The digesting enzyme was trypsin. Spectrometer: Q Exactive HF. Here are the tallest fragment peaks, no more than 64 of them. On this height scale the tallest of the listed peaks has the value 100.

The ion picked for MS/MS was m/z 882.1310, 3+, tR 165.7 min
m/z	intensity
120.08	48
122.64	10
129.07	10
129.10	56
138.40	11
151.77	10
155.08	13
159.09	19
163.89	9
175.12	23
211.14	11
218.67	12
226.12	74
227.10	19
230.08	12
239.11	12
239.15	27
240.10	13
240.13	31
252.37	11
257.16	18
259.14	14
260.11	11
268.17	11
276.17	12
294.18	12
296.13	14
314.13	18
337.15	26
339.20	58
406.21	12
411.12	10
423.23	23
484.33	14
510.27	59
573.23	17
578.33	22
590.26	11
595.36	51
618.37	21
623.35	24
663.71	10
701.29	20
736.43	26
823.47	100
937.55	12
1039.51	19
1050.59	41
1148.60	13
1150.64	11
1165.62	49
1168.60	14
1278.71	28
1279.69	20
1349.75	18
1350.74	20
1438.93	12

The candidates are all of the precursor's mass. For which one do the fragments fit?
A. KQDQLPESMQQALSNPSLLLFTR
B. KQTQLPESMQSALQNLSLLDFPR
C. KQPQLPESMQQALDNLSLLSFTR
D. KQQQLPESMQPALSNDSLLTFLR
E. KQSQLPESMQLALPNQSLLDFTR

KQPQLPESMQQALDNLSLLSFTR, choice C.

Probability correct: 99%
Fragment annotation: b(2)-18^2 120.08; y(1) 175.12; internal LP 211.14; internal QP 226.12; internal PE 227.10; internal DN 230.08; b(2)-18 239.15; b(2)-17 240.13; b(2) 257.16; y(2)-17 259.14; internal MQ 260.11; y(2) 276.17; internal PES-18 296.13; internal PES 314.13; internal PQL 339.20; y(3)-17 406.21; y(3) 423.23; y(4) 510.27; b(5)-17 578.33; b(5) 595.36; y(5) 623.35; internal PESMQQ 701.29; y(6) 736.43; y(7) 823.47; b(9) 1039.51; y(9) 1050.59; y(10)-17 1148.60; y(10) 1165.62; y(11) 1278.71; y(12) 1349.75